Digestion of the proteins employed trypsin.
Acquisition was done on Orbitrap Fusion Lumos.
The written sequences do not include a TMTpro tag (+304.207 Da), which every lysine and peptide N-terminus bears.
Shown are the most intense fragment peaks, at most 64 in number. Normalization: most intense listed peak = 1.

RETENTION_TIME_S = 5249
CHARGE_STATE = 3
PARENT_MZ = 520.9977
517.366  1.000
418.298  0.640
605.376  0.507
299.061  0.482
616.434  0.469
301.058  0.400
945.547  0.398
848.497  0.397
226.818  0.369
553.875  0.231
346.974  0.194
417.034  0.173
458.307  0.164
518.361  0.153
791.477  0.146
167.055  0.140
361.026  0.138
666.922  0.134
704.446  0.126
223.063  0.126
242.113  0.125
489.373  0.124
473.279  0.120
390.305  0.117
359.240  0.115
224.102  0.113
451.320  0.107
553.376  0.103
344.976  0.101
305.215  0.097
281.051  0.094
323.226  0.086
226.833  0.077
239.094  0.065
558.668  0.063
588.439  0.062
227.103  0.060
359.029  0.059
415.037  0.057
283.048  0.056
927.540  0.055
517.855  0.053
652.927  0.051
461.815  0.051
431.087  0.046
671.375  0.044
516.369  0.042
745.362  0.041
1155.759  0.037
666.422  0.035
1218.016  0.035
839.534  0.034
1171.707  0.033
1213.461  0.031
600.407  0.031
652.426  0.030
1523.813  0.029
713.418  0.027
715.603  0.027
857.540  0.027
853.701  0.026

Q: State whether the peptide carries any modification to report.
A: The answer is no.

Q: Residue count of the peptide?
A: It contains 12 residues.

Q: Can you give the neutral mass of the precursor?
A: (m/z − 1.00728) × 3 = 1559.971 Da.

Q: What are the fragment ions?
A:
224.102  internal PGS-H2O
242.113  internal PGS
305.215  whole tag
359.240  y3
390.305  a1
418.298  b1
458.307  y4
473.279  y9++
489.373  a2
517.366  b2
588.439  a3
605.376  y5
616.434  b3
704.446  y6
791.477  y7
839.534  b6-H2O
848.497  y8
857.540  b6
927.540  y9-H2O
945.547  y9

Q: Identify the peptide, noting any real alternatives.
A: LVVPGSVFVAIR (very strong, 99%)

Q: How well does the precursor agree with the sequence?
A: The mass error is -0.7 ppm, as the calculated m/z is 520.9981.

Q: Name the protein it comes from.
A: UDP-N-acetylmuramoyl-L-alanyl-D-glutamate--2,6-diaminopimelate ligase (murE, Q6MIF4), residues 32 to 43.